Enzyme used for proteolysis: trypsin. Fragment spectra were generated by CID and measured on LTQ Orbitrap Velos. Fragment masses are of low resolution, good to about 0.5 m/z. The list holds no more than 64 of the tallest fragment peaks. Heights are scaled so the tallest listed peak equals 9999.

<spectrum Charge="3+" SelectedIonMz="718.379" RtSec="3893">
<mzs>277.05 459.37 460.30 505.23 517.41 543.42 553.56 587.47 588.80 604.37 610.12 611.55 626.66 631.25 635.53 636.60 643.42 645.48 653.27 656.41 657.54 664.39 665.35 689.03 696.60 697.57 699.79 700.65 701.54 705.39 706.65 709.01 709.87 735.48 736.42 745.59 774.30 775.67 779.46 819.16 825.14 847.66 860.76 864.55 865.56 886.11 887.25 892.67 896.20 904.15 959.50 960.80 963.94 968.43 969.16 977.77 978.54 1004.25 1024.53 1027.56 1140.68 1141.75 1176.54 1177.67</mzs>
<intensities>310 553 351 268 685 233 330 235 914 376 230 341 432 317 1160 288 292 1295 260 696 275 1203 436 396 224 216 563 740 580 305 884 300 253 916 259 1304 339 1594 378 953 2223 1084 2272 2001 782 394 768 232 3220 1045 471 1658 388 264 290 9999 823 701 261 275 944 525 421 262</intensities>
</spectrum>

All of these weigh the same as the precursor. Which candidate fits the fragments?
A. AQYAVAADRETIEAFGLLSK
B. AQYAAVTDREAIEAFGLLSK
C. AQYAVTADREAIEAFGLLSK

AQYAAVTDREAIEAFGLLSK, option B.

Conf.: almost certain, 99%
Labelled peaks:
y5+	517.41
y6+ +F	664.39
y7+ +A	735.48
y8+ +E	864.55
y14++	775.67
y15++ +V	825.14
y16++ +A	860.76
y17++ +A	896.20
b5+	505.23
b6+ +V	604.37
b7+ +T	705.39
b11+	1176.54
b11++	588.80
b12++ +I	645.48
b14++ +EA	745.59
b15++ +F	819.16
b16++ +G	847.66
b17++ +L	904.15
b18++ +L	960.80
b19++ +S	1004.25
y18++ or y9+	977.77
y6+ M+1	665.35
y8+ M+1	865.56